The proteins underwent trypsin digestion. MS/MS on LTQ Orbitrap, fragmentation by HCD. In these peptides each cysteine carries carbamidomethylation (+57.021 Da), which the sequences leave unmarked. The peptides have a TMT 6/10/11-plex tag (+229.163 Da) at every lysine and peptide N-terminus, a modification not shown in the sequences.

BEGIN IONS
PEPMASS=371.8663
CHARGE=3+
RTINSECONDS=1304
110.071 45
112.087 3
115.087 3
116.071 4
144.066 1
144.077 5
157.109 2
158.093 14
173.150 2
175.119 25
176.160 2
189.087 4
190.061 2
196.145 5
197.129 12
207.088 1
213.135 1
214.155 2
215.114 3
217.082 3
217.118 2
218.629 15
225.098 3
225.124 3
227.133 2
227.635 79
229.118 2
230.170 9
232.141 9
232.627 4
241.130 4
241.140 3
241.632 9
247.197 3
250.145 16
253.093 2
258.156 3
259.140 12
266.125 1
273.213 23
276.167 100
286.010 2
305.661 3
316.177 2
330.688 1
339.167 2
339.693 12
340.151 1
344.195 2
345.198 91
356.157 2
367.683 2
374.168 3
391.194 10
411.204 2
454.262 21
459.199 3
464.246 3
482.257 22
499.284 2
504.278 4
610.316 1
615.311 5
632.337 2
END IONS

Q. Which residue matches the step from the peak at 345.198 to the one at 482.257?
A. The gap comes to 137.059. The residue that fits is histidine (H), residue mass 137.059.

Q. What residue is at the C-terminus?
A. R, that is, arginine.

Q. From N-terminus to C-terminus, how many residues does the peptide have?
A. Its length is 7 residues.

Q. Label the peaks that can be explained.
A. y2 276.167, b1 345.198, H immonium 110.071, y1 175.119, b2 482.257, a2 454.262, y1-NH3 158.093, y2-NH3 259.140, y3 391.194, intact tag 230.170, b2²⁺ 241.632, y5-NH3 615.311, internal DT-CO 189.087, y4 504.278, b2-H2O²⁺ 232.627, b2-H2O 464.246, y2-H2O 258.156, b3²⁺ 305.661, internal DT 217.082, y3-NH3 374.168, R-NH3 immonium 112.087, y5 632.337, internal LD 229.118, b5-NH3²⁺ 411.204, y1-H2O 157.109, b3 610.316, internal HQ 266.125

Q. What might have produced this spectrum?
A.
#1 DHQLDTR	99%

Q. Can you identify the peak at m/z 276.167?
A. m/z 276.167 represents y2, namely the last 2 residues (TR), charge 1+.